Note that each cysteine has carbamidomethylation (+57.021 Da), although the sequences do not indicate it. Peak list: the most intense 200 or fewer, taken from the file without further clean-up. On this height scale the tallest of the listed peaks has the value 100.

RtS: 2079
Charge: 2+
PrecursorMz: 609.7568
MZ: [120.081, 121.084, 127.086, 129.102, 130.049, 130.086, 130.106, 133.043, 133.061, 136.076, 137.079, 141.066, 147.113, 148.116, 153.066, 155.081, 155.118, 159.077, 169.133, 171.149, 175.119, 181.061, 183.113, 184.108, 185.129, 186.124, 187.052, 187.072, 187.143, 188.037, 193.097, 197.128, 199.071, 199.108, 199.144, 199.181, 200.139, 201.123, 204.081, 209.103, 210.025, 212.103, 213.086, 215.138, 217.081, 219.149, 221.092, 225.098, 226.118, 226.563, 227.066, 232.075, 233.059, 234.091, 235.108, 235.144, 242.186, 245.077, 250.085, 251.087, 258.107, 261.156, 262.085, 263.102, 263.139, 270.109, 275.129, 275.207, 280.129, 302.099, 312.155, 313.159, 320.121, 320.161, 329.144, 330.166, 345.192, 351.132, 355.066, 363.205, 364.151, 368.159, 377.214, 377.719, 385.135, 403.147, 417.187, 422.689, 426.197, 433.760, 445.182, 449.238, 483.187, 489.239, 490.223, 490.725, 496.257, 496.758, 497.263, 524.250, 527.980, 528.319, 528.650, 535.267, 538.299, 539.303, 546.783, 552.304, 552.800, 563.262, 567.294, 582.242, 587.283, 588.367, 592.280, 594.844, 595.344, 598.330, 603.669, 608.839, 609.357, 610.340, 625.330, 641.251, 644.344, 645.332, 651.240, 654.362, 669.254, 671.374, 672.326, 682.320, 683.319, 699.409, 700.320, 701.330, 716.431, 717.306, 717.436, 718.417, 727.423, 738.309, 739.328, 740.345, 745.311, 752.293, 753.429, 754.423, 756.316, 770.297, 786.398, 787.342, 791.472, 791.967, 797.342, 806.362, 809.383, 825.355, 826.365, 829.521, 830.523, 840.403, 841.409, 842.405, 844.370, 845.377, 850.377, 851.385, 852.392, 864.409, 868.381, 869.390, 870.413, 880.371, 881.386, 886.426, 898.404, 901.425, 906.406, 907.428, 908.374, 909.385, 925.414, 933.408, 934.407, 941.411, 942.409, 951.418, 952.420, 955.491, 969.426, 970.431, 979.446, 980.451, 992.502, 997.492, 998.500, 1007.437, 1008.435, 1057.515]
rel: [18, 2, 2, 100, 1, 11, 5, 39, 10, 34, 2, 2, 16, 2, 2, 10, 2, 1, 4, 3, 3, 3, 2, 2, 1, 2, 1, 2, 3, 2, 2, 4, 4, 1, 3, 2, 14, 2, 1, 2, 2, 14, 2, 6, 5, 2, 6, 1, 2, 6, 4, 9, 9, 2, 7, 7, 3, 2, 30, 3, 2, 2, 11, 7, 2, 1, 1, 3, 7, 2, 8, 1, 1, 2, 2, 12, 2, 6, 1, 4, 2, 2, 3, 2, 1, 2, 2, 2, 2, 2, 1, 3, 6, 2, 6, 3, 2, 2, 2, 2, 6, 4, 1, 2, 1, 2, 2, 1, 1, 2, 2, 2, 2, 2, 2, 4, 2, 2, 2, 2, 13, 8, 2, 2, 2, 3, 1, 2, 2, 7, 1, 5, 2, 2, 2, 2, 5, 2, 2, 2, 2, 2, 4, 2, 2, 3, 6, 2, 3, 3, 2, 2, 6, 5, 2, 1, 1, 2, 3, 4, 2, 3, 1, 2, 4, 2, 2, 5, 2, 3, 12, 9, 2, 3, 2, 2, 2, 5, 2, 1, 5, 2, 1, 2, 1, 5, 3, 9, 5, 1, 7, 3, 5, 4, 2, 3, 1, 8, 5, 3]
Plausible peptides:
1) AKYGFDGETCA, very strong
Matched intensity: 27% | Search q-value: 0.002 | Organism: Fervidobacterium pennivorans | Measured neutral mass: 1217.499 Da | Specificity: one end was not made by the enzyme | Order taken from the database: A1-K2, G4-F5, C10-A11
Peak labels: y2 at 250.085 | y3 at 351.132 | b2 at 200.139 | b3 at 363.205 | b5 at 567.294 | b6 at 682.320 | b7 at 739.328 | b8 at 868.381 | b9 at 969.426 | y2-H2O at 232.075 | b2-NH3 at 183.113 | b3-H2O at 345.192 | b8-H2O at 850.377 | b9-H2O at 951.418 | internal-DGE at 302.099 | internal-GFD at 320.121 | internal-YGF at 368.159 | internal-DGET at 403.147 | internal-YGFD at 483.187 | internal-KYGF at 496.257 | imm. F at 120.081 | imm. C(cam) at 133.043 | imm. Y at 136.076 | imm. F 13C at 121.084 | imm. Y 13C at 137.079 | y2 13C at 251.087 | b6 13C at 683.319 | b8 13C at 869.390 | b9-H2O 13C at 952.420 | b9 13C at 970.431

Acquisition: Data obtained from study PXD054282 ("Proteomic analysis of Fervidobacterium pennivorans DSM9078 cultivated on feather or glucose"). Sample organism: Fervidobacterium pennivorans DSM 9078. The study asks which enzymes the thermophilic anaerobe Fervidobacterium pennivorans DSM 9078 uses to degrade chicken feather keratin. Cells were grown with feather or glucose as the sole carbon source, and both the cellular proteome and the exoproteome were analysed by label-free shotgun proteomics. Sample conditions: strain: DSM 9078; genome: CP003260. Digest: trypsin. The mass spectrometer used for acquisition was Orbitrap Exploris 480.